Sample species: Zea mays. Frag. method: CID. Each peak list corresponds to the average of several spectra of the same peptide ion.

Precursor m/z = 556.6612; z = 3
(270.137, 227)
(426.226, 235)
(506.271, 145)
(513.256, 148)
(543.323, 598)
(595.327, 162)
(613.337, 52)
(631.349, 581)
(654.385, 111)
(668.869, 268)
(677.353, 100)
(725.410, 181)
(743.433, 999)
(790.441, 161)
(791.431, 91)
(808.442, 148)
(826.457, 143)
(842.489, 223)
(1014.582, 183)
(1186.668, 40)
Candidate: LTVPATAATVLSSAIPR, probability 0.90
Monoisotopic mass: 1666.9618 Da; Intensity explained: 66%; Backbone bonds with an ion: 6 of 16; Stretches of unproven order: L1-A5, T6-A7, L11-S12, S13-R17
Annotated peaks: 543.32 (y5) | 743.43 (y7) | 842.49 (y8) | 1014.58 (y10) | 1186.67 (y12) | 725.41 (b8) | 826.46 (b9) | 668.87 (y14-H2O²⁺) | 808.44 (b9-H2O) | 270.14 (internal-PAT) | 513.26 (internal-PATAAT)